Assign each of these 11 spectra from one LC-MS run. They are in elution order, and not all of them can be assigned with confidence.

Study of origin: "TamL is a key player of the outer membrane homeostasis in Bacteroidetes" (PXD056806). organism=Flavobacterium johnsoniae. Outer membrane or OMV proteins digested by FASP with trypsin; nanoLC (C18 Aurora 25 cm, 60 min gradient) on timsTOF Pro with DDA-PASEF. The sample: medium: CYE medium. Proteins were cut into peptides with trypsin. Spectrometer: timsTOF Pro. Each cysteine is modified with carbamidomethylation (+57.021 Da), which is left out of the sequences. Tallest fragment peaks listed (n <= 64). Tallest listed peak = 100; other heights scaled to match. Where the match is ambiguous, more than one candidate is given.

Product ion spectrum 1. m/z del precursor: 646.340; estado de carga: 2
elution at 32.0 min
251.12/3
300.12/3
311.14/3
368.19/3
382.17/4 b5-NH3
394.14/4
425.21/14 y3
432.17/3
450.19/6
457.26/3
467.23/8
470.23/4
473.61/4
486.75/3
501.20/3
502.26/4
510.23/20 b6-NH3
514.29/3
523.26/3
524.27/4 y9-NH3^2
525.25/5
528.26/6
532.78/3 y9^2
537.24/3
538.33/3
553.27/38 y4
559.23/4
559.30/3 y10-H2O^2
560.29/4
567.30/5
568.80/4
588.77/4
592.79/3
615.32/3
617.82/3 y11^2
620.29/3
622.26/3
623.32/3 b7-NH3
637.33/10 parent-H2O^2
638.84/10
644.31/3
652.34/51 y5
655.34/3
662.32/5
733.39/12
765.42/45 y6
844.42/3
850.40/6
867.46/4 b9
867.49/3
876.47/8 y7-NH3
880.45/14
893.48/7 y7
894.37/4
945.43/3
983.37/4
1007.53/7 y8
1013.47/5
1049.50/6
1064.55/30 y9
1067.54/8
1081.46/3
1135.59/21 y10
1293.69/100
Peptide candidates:
  GVAGNQIVQSYR - confident, 99%
PTMs: none; Termini: one end was not made by the enzyme; Order not fixed by the main ion series: S10-R12

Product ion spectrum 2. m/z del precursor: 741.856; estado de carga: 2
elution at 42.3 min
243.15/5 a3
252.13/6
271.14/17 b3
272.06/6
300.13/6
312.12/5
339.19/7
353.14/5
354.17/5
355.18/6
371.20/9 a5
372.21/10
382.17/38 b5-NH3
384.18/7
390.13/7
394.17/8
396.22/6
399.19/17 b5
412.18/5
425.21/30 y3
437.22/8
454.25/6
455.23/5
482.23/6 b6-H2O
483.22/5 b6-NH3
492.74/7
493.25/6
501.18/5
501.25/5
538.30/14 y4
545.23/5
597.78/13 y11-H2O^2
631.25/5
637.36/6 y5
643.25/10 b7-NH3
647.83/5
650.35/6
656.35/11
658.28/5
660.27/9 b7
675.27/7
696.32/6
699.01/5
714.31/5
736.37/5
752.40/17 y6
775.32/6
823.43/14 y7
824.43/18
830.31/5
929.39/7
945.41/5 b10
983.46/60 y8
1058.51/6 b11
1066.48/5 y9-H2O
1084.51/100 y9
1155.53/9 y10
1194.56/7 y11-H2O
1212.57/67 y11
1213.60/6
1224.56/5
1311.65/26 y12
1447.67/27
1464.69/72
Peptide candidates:
  GNVGATCADVISYR - confident, 99%
PTMs: only the fixed ones; Organism: Flavobacterium johnsoniae; Termini: one end was not made by the enzyme; Order not fixed by the main ion series: G1-N2, S12-R14

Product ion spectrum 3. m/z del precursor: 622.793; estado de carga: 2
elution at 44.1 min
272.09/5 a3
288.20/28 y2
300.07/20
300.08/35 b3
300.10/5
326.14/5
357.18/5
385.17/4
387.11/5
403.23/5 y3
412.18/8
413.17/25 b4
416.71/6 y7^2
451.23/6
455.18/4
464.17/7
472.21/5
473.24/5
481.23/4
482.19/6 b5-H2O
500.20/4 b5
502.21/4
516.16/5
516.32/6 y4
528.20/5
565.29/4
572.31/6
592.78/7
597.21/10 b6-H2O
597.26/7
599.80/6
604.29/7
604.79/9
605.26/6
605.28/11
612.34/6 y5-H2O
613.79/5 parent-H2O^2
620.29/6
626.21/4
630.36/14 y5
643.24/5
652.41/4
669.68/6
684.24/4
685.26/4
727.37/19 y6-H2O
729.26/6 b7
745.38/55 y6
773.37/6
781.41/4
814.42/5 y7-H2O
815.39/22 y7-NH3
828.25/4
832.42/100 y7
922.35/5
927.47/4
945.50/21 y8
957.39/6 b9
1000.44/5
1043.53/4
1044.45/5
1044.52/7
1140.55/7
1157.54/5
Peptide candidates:
  N[-17.0265]SDISDNLDLR - leaning, 70%

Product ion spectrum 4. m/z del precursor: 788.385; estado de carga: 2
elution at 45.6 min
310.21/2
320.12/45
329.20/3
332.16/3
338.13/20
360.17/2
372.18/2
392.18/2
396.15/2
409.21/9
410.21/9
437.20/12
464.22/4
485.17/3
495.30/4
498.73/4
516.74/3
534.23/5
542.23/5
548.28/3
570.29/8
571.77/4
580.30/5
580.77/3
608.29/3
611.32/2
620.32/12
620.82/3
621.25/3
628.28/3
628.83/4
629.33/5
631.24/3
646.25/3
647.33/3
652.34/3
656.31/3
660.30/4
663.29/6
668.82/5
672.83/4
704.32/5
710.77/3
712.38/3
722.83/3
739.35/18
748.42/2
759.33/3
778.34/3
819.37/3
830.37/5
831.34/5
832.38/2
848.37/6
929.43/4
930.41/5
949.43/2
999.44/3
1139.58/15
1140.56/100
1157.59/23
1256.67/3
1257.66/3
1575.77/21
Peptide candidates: none found

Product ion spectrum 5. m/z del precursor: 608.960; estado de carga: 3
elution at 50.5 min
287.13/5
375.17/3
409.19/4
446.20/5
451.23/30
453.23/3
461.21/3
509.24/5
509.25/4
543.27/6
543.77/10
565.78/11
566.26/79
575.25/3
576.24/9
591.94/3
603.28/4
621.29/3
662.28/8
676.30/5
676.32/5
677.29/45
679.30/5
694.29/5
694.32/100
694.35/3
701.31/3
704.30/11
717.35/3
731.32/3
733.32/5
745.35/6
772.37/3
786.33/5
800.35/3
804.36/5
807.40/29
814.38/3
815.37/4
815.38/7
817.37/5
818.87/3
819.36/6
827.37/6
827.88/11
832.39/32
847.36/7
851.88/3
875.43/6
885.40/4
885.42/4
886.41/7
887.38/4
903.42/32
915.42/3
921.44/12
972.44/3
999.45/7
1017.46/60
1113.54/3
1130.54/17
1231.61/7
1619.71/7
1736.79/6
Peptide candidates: none found

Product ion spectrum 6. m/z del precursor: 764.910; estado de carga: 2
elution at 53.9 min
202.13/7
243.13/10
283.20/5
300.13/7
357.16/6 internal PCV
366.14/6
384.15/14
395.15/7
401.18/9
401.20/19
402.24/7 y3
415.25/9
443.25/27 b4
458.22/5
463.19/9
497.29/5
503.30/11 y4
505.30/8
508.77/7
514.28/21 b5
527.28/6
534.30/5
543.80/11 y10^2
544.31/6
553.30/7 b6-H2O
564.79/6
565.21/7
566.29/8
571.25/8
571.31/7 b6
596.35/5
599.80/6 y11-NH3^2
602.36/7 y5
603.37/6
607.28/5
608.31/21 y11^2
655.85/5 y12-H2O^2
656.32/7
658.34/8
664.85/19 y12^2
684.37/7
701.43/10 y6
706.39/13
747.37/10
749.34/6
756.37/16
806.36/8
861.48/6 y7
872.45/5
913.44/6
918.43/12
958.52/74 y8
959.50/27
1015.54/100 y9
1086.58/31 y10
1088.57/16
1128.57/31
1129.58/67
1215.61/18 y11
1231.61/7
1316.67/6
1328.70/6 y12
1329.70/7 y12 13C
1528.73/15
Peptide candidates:
  TVIEAGPCVVTQVR - confident, 99%
PTMs: only the fixed ones; Organism: Flavobacterium johnsoniae; Termini: one end was not made by the enzyme; Order not fixed by the main ion series: T1-V2, Q12-R14

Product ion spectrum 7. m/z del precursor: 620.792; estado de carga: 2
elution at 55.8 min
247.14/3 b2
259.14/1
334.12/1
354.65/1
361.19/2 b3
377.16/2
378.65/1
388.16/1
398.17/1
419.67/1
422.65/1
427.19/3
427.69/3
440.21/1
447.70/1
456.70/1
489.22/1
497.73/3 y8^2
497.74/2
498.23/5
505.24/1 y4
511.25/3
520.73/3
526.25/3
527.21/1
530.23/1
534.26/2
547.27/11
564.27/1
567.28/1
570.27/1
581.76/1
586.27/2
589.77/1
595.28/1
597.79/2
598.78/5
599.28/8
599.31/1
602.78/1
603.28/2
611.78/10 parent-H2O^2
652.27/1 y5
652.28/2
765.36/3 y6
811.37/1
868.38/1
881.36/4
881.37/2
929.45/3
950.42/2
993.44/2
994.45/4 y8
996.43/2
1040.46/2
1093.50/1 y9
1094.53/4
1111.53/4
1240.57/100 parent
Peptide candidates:
  FVNN[+0.9840]LM[+15.9949]WDGK - tentative, 40%
  FVNNLM[+15.9949]WDGK at M+1 - doubtful, 10%
  FVN[+0.9840]NLM[+15.9949]WDGK - doubtful, 5%

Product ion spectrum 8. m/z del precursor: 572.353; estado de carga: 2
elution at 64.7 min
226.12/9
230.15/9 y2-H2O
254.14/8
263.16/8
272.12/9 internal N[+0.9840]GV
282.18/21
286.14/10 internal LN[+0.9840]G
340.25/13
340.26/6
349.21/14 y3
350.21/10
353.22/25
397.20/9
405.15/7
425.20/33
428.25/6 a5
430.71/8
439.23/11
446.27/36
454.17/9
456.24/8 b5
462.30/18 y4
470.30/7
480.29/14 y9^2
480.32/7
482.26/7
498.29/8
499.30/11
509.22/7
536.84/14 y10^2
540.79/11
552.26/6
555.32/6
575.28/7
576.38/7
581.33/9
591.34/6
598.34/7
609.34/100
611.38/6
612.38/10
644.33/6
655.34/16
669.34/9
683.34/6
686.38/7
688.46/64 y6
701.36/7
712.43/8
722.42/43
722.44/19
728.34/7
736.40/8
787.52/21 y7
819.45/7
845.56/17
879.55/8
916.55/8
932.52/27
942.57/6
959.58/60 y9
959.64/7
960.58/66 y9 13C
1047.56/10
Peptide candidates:
  ALN[+0.9840]GVILITTK - confident, 98%
PTMs: deamidation on N3; Order not fixed by the main ion series: N3-G4, T9-K11

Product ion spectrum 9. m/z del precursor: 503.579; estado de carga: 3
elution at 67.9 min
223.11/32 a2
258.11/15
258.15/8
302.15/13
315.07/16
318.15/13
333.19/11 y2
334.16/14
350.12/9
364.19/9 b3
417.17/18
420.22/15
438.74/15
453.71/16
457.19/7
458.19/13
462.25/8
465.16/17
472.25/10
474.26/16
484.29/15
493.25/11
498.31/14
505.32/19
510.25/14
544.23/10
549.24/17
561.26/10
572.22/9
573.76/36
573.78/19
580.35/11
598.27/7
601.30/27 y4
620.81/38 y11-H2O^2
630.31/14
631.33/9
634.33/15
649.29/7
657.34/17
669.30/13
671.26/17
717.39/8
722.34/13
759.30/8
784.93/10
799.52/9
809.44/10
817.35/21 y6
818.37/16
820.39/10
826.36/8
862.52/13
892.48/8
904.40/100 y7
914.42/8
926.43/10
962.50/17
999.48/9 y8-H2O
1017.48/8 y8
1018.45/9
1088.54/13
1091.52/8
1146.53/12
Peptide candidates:
  SYLGAISSEMHWK - tentative, 50%
  SYLGALSSEMHWK - tentative, 50%

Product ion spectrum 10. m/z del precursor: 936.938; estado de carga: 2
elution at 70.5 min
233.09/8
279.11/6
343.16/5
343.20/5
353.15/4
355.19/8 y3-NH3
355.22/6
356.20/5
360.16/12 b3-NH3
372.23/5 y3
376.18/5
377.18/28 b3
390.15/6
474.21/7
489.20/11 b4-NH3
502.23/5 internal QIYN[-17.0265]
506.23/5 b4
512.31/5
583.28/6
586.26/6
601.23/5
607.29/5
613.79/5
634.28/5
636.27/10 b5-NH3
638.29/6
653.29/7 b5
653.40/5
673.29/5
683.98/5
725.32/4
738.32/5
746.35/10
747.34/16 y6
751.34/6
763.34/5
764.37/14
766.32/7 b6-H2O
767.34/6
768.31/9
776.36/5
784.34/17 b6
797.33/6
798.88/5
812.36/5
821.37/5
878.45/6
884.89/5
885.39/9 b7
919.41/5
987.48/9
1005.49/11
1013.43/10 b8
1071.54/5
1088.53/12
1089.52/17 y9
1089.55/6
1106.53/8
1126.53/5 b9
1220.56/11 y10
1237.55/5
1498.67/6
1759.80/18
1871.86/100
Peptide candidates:
  YNVEFMTQIYN[-17.0265]DQPK - doubtful, 20%
  YNVEFMTQ[-17.0265]IYNDQPK - doubtful, 5%

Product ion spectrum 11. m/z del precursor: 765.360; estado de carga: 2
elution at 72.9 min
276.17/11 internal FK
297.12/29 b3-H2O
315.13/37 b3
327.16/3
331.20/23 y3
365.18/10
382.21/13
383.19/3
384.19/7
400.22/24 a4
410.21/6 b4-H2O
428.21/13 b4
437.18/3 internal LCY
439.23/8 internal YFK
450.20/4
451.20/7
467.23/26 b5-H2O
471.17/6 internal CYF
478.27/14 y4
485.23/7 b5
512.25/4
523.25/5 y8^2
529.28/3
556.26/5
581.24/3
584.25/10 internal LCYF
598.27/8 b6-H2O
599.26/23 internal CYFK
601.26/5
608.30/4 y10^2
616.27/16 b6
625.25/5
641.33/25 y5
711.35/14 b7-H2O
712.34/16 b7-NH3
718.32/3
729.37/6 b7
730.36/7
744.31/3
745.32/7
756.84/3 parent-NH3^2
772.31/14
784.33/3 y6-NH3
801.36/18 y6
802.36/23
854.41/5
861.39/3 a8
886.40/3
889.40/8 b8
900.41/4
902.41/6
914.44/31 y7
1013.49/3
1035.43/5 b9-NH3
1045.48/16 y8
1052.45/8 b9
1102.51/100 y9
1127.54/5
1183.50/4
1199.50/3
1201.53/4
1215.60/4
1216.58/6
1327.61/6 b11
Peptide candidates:
  EANIGMLCYFKPS - confident, 99%
PTMs: only the fixed ones; Termini: one end was not made by the enzyme; Order not fixed by the main ion series: E1-N3, P12-S13